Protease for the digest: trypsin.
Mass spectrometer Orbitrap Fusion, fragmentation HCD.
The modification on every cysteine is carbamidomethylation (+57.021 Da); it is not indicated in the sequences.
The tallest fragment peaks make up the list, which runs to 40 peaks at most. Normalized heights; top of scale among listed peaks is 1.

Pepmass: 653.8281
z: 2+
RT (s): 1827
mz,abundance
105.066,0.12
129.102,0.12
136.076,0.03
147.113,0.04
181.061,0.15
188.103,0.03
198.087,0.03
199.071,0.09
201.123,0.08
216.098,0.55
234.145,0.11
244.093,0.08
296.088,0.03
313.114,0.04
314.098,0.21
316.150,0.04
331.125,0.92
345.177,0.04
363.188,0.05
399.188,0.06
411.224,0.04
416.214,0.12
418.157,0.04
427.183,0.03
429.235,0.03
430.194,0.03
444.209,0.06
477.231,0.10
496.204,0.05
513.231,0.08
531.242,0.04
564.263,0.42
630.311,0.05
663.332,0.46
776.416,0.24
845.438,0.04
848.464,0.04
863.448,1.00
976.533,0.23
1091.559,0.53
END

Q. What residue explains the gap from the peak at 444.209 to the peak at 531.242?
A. Gap: 87.033 | Match: serine (S) | Residue mass: 87.032

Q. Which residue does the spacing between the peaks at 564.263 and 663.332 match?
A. A gap of 99.069 fits valine (V), residue mass 99.068.

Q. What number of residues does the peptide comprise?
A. Its length is 12 residues.

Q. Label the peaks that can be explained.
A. y1 (147.113), y2 (234.145), y3 (363.188), y4 (477.231), y5 (564.263), y6 (663.332), y7 (776.416), y8 (863.448), y9 (976.533), y10 (1091.559), b2 (216.098), b3 (331.125), b4 (444.209), b5 (531.242), y1-H2O (129.102), y3-H2O (345.177), y8-H2O (845.438), b2-H2O (198.087), b2-NH3 (199.071), b3-H2O (313.114), b3-NH3 (314.098), b4-NH3 (427.183), b5-H2O (513.231), a2 (188.103), a4 (416.214), internal IS (201.123), internal QD (244.093), internal DIS (316.150), internal SNES (418.157), internal DISI (429.235), internal VSNE (430.194)

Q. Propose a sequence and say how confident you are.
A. SQDISIVSNESK
Probability: 0.99

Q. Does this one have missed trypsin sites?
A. Zero.

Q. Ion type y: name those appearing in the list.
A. y1, y2, y3, y4, y5, y6, y7, y8, y9 and y10.